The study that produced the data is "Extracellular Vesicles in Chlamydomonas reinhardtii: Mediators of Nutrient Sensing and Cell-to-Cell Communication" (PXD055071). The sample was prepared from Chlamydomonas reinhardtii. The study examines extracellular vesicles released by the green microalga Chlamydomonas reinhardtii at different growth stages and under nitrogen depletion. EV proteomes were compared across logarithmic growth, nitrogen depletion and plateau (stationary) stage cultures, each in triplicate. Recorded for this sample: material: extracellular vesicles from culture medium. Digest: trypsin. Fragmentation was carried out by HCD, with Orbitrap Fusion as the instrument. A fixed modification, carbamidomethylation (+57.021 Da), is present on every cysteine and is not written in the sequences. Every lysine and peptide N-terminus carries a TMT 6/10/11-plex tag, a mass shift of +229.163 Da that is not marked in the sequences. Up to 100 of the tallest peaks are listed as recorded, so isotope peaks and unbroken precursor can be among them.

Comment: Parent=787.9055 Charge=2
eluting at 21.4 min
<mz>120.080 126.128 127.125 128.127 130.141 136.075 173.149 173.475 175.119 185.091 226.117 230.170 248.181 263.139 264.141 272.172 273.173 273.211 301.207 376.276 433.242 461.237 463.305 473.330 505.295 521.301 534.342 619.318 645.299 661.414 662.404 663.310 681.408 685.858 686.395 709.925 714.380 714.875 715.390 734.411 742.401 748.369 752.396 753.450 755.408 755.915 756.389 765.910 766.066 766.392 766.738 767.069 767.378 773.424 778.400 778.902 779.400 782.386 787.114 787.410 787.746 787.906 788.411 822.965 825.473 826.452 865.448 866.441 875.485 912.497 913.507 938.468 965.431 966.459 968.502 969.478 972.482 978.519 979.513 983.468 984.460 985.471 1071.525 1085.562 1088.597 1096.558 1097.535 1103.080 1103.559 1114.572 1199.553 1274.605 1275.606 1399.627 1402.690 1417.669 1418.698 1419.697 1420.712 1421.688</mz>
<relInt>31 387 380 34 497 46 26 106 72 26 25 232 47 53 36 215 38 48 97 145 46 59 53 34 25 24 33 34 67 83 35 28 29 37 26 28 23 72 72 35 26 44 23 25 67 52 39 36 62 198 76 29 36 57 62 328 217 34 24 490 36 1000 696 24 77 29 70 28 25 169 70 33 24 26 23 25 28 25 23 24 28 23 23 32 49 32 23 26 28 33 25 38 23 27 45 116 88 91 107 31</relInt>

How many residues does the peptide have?
Length: 10 residues.

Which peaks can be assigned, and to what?
376.28 -> y1 +K | 463.31 -> y2 +S | 534.34 -> y3 +A | 681.41 -> y4 +F | 825.47 -> y6 +GS | 912.50 -> y7 +S | 1114.57 -> y8 +W[Oxidation] | 1274.61 -> y9 +C | 301.21 -> b1 +A | 461.24 -> b2 +C | 663.31 -> b3 +W[Oxidation] | 1096.56 -> y8-H2O | 1097.54 -> y8-NH3 | 645.30 -> b3-H2O | 273.21 -> a1 | 433.24 -> a2 | 778.90 -> parent-H2O²⁺ | 787.91 -> parent²⁺ | 120.08 -> F immonium | 230.17 -> tag ion | 126.13 -> tag reporter | 127.13 -> tag reporter | 128.13 -> tag reporter | 130.14 -> tag reporter | 779.40 -> parent-H2O²⁺ iso1 | 788.41 -> parent²⁺ iso1 | 913.51 -> y7 iso1 | 1275.61 -> y9 iso1

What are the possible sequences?
1. ACW[Oxidation]SGSFASK (probable, 90%)

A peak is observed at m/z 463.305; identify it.
mz=463.305; ion=y2; description=the last 2 residues (SK), charge 1+

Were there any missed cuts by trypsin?
Zero.

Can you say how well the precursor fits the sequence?
m/z calculated: 787.9055. Resulting error: 0.0 ppm.

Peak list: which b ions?
b1, b2 and b3.